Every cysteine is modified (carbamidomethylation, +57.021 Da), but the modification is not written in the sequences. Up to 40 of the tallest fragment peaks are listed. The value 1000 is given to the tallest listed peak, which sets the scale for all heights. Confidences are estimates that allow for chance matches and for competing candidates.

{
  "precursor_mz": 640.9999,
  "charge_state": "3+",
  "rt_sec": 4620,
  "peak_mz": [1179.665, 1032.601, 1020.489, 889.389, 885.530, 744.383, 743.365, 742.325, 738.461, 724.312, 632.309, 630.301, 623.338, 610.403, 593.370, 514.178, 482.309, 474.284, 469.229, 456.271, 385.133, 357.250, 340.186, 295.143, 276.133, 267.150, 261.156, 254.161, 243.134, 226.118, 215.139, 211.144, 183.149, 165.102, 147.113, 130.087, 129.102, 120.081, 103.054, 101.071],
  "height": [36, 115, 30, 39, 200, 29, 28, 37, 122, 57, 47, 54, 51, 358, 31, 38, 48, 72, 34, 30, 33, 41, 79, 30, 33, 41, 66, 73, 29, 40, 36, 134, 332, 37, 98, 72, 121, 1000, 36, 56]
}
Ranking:
* PLEEGDTFFFQPRPLK: 99%
Modified residues: none | Formula: C91H133N21O25 | Calculated mass: 1919.9781 Da | Precursor error: -0.1 ppm | Explained intensity: 84% | Backbone bonds with an ion: 10 of 15 | From protein: Splicing factor 3B subunit 3 (SF3B3, Q15393) | Position in protein: 378-393 | Neutral mass: 1919.978 Da
What each peak is: 147.113: y1+, 357.250: y3+, 610.403: y5+, 738.461: y6+, 885.530: y7+, 1032.601: y8+, 1179.665: y9+, 211.144: b2+, 340.186: b3+, 469.229: b4+, 742.325: b7+, 889.389: b8+, 129.102: y1-H2O+, 130.087: y1-NH3+, 724.312: b7-H2O+, 183.149: a2+, 215.139: internal LE-CO, 226.118: internal QP, 243.134: internal LE, 254.161: internal PR, 267.150: internal FF-CO, 276.133: internal FQ, 295.143: internal FF, 101.071: Imm-Q, 120.081: Imm-F

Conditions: Species: Homo sapiens. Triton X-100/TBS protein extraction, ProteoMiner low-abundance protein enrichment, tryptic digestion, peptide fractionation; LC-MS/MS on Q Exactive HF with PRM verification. Conditions of this sample: material: colon tissue; method: LC-MS/MS, Q Exactive HF. The peptide ions were fragmented by HCD.